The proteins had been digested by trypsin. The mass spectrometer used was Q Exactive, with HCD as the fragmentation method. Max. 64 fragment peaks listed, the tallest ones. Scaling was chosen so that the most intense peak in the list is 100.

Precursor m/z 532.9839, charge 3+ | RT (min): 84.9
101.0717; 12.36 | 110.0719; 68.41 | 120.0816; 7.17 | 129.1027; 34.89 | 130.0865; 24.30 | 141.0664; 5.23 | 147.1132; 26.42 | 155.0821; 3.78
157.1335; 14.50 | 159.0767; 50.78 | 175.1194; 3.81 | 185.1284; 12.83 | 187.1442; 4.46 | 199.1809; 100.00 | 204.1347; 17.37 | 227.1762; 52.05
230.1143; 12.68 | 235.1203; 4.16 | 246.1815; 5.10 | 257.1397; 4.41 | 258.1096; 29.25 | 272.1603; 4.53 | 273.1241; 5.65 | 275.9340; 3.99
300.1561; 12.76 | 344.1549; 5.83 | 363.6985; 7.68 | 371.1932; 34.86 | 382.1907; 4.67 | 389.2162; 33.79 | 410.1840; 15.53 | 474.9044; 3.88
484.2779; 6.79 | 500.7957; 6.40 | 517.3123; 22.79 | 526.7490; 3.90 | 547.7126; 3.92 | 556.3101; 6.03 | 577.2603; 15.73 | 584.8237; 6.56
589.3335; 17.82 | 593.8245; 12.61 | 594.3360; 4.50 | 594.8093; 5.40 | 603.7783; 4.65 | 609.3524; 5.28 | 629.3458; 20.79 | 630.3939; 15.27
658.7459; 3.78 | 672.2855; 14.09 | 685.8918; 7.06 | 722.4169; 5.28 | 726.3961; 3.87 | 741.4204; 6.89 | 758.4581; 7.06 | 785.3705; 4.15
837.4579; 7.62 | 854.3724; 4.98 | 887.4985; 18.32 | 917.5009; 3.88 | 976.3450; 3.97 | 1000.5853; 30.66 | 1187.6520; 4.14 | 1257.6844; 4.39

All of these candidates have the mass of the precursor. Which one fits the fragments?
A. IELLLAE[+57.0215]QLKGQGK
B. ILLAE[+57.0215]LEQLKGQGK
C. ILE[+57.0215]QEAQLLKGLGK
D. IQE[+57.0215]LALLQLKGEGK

Answer: B
Matched fragment ions of the b and y series: 6 for A, 14 for B, 4 for C and 2 for D.

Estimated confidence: high, 90%
Interpreted peaks: {"immonium Q": 101.0717, "y1-18": 129.1027, "y1-17": 130.0865, "y1": 147.1132, "LA-28 internal": 157.1335, "LA internal": 185.1284, "a2": 199.1809, "y2": 204.1347, "b2": 227.1762, "AE[+57.0215]-28 internal": 230.1143, "AE[+57.0215] internal": 258.1096, "E[+57.0215]L-28 internal": 272.1603, "E[+57.0215]L internal": 300.1561, "LAE[+57.0215] internal": 371.1932, "y4": 389.2162, "LLAE[+57.0215] internal": 484.2779, "y9^2": 500.7957, "y5": 517.3123, "y10-18^2": 584.8237, "y10^2": 593.8245, "y11^2": 629.3458, "y6": 630.3939, "y12^2": 685.8918, "y7-17": 741.4204, "y7": 758.4581, "y8": 887.4985, "y9": 1000.5853, "y11": 1257.6844}